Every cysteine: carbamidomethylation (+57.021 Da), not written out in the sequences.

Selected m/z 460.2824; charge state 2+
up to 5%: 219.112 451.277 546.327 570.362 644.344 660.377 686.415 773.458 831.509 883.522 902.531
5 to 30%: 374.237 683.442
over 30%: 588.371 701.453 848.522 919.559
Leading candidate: AFLK[+86.0368]NLK (85%)
Chemical formula: C44H74N10O11
Share of listed intensity explained: 94%
Peak identities: 219.11 [b2+], 374.24 [y3+], 451.28 [prec-H2O++], 546.33 [b4+], 570.36 [y4-H2O+], 588.37 [y4+], 660.38 [b5+], 701.45 [y5+], 773.46 [b6+], 848.52 [y6+], 919.56 [prec+]

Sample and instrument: Source species: Mus musculus. The enzyme used for digestion was trypsin. Acquisition instrument: timsTOF Pro. The software merged each recognised isotope cluster into one peak at charge 1.